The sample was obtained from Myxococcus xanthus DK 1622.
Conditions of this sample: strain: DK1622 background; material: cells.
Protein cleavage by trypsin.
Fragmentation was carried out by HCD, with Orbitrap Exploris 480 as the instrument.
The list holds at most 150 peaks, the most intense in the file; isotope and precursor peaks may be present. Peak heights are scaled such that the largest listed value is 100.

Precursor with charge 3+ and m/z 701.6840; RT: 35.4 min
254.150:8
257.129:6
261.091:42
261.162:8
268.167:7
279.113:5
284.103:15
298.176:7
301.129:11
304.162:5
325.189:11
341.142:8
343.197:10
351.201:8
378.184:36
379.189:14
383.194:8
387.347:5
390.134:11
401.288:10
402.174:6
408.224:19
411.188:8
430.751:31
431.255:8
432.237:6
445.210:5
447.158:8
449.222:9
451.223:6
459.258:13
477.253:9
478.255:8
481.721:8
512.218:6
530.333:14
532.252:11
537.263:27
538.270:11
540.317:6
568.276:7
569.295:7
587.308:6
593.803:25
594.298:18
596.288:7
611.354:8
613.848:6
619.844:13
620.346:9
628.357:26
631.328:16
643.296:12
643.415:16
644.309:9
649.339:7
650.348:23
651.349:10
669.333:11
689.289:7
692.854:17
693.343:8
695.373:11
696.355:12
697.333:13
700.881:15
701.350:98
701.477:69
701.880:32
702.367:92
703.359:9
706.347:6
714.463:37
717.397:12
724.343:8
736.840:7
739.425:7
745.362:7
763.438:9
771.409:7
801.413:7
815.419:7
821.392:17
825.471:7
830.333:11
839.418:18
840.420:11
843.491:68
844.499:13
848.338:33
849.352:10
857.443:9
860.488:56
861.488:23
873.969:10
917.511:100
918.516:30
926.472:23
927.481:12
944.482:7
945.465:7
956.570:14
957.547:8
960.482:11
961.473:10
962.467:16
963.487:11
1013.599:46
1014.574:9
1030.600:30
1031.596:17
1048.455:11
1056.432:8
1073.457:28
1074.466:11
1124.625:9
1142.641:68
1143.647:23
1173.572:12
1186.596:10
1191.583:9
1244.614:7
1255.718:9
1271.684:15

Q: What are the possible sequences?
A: WNTTTEDPQLGPLLEGFGK
ID confidence: almost certain

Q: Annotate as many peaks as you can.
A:
m/z 268.167: int LGP
m/z 284.103: b2-17
m/z 301.129: b2
m/z 351.201: y3
m/z 402.174: b3
m/z 408.224: y4
m/z 430.751: y8^2
m/z 431.255: y8^2 M+1
m/z 459.258: y9^2
m/z 537.263: y5
m/z 538.270: y5 M+1
m/z 619.844: y12-17^2
m/z 620.346: y12-17^2 M+1
m/z 628.357: y12^2
m/z 650.348: y6
m/z 651.349: y6 M+1
m/z 763.438: y7
m/z 830.333: b7-18
m/z 848.338: b7
m/z 860.488: y8
m/z 861.488: y8 M+1
m/z 917.511: y9
m/z 918.516: y9 M+1
m/z 1030.600: y10
m/z 1031.596: y10 M+1
m/z 1056.432: b9-17
m/z 1073.457: b9
m/z 1074.466: b9 M+1
m/z 1255.718: y12

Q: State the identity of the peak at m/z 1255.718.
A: m/z 1255.718 represents y12, namely the last 12 residues (PQLGPLLEGFGK), charge 1+.

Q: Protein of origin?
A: Frizzy aggregation protein FrzCD (frzCD, P43500), residues 111 to 129; the same sequence is also encoded elsewhere (other genes: 2).

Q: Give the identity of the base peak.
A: For m/z 917.511, the assignment is y9: the last 9 residues (GPLLEGFGK), charge 1+.